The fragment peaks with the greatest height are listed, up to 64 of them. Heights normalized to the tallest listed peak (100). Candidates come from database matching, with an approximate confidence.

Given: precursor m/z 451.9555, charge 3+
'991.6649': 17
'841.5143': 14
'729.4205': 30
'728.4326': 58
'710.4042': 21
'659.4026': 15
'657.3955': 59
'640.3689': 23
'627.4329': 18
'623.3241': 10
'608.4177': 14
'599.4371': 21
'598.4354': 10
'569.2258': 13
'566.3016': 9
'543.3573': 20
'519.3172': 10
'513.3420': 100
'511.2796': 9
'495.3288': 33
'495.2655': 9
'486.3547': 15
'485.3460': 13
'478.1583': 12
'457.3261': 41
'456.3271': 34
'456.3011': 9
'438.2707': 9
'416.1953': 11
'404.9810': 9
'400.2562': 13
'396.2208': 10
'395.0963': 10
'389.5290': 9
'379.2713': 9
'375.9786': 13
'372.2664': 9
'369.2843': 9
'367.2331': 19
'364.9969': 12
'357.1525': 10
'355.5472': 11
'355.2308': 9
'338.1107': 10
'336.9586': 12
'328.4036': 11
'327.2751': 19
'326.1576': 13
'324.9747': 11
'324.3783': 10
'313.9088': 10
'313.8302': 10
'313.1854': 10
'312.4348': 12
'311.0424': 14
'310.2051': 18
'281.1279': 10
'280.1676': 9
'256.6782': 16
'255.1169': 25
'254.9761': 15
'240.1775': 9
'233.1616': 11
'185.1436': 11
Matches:
1. KIALSIANSPLVK - 90%
Precursor mass error: +4.1 ppm
Explained intensity: 34%
Bonds covered: 5 of 12
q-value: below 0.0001
From protein: Arginine biosynthesis bifunctional protein ArgJ (argJ, Q57AV8)
Taxon: Brucella abortus
Order not fixed by the main ion series: K1-S5, P10-K13
Identified fragments: {"456.3271": "y4", "485.3460": "a5", "495.3288": "b5-H2O", "513.3420": "b5", "543.3573": "y5", "608.4177": "b6-H2O", "640.3689": "y6-NH3", "657.3955": "y6", "728.4326": "y7", "841.5143": "y8"}

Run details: The sample analysed here came from Brucella abortus. Recorded for this sample: material: cell lysate; extract: Strep-tag affinity pull-down of MpcA (MagStrep XT beads). Protease for the digest: trypsin. What were the spectra measured on? timsTOF Pro.